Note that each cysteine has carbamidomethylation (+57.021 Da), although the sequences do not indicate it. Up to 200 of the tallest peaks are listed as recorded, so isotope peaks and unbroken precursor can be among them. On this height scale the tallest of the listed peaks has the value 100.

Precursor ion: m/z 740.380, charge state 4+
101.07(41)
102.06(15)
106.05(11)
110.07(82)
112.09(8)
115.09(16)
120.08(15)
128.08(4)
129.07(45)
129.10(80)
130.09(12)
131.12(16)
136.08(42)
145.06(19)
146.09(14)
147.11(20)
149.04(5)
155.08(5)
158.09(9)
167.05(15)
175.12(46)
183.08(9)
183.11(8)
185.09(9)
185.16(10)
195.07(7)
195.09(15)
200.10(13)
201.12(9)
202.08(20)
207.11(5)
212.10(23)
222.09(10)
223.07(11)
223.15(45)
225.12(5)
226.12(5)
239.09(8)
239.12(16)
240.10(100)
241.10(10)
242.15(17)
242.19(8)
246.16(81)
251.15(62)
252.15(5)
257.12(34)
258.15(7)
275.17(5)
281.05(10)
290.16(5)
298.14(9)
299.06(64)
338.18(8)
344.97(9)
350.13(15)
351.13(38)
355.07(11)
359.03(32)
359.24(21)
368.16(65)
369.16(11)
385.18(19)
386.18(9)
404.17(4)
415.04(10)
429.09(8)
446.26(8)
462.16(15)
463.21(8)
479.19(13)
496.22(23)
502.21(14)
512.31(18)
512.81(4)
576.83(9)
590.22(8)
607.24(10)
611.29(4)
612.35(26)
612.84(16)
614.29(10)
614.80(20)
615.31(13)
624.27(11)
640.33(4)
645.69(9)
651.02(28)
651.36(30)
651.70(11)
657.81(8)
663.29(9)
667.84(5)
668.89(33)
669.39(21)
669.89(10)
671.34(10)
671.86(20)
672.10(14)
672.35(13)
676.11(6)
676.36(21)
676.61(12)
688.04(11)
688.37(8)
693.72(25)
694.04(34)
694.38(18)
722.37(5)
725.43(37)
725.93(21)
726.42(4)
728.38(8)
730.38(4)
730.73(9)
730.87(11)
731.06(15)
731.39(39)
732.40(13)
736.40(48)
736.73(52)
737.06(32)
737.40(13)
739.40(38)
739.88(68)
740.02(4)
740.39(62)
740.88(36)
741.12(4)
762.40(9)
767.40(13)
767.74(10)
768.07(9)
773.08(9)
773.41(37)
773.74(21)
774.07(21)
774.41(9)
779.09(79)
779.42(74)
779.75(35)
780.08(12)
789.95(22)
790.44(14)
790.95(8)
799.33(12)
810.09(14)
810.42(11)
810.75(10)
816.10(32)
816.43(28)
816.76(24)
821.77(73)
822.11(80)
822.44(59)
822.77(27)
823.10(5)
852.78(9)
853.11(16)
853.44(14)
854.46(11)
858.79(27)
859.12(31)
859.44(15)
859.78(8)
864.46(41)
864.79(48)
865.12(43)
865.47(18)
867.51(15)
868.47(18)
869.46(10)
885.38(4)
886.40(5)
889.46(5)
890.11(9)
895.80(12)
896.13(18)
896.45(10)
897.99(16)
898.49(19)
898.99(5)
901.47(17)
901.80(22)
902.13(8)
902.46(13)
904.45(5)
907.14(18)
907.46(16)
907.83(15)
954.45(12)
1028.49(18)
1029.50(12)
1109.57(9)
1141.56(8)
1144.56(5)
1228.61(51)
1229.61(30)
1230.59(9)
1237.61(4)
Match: [Gln->pyro-Glu]-QQQQQQQQRSEELLAERKPGPLEAR (prob. 0.90)
Modified residues: cyclisation to pyroglutamate on the N-terminus | Elemental formula: C123H204N42O43 | Matched intensity: 41% | Protein: Phostensin (PPP1R18, Q6NYC8)
Fragment ions: y1 (175.12) | y2 (246.16) | y8 (867.51) | y9++ (512.31) | y10++ (576.83) | y11++ (612.35) | y12++ (668.89) | y12+++ (446.26) | y13++ (725.43) | y14++ (789.95) | y16++ (897.99) | y17+++ (651.02) | y18+++ (693.72) | y19+++ (736.40) | y20+++ (779.09) | y21+++ (821.77) | y22+++ (864.46) | y23+++ (907.14) | b2 (240.10) | b3 (368.16) | b4 (496.22) | b5 (624.27) | y1-NH3 (158.09) | b2-H2O (222.09) | b2-NH3 (223.07) | b3-NH3 (351.13) | b4-NH3 (479.19) | b5-NH3 (607.24) | a2 (212.10) | internal QQQ (385.18) | Imm-Q (101.07) | Imm-E (102.06) | Imm-R-NH3 (112.09) | b2 isotope (241.10) | b3 isotope (369.16) | internal QQQ isotope (386.18) | y9++ isotope (512.81) | y17+++ isotope (651.36) | y17+++ 2nd isotope (651.70) | y12++ isotope (669.39) | y12++ 2nd isotope (669.89) | y13++ isotope (725.93) | y19+++ isotope (736.73) | y19+++ 2nd isotope (737.06) | y19+++ 3rd isotope (737.40) | y20+++ isotope (779.42) | y20+++ 2nd isotope (779.75) | y20+++ 3rd isotope (780.08) | y21+++ isotope (822.11) | y21+++ 2nd isotope (822.44) | y21+++ 3rd isotope (822.77) | y22+++ isotope (864.79) | y22+++ 2nd isotope (865.12) | y16++ isotope (898.49) | y16++ 2nd isotope (898.99)

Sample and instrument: The analysed material came from Homo sapiens. Experimental condition: material: peripheral blood mononuclear cells; treatment: untreated control; extract: nuclear proteins; method: Q Exactive LC-MS/MS. Proteins were digested with trypsin. Precursor fragmentation: HCD.